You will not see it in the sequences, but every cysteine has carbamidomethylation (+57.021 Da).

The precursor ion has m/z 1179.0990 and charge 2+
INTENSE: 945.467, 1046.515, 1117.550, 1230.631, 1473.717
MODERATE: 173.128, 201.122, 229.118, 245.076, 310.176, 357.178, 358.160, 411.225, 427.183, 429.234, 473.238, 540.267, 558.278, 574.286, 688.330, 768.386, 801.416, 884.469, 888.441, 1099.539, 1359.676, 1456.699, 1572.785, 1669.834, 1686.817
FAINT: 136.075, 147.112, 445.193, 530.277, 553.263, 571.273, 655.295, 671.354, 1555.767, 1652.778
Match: SLLDELNVNELATGSLNTYYK
Match confidence: very high, 99%
Other possibilities: nothing close
Cleavages seen: 18 of 20; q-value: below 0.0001; Species: Staphylococcus aureus; Measured neutral mass: 2356.183 Da
Assigned peaks: 1473.717 [y13] | 1046.515 [y9] | 1117.550 [y10] | 945.467 [y8] | 1230.631 [y11] | 688.330 [y5] | 201.122 [b2] | 358.160 [int. LDE] | 540.267 [b5-H2O] | 884.469 [b8] | 801.416 [y6] | 574.286 [y4] | 173.128 [a2] | 1572.785 [y14] | 473.238 [y3] | 1359.676 [y12] | 558.278 [b5] | 1686.817 [y15] | 888.441 [y7] | 1669.834 [b16] | 429.234 [b4] | 1456.699 [y13-NH3] | 310.176 [y2] | 411.225 [b4-H2O] | 245.076 [int. DE] | 357.178 [int. ELN] | 1099.539 [y10-H2O] | 229.118 [int. LD] | 768.386 [b7-NH3] | 671.354 [b6] | 147.112 [y1] | 136.075 [imm. Y] | 1555.767 [y14-NH3] | 530.277 [a5]

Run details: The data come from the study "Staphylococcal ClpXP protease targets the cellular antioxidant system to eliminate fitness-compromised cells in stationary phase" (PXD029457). The sample analysed here came from Staphylococcus aureus. Protein cleavage by trypsin. Mass spectrometer used: Orbitrap Fusion Lumos.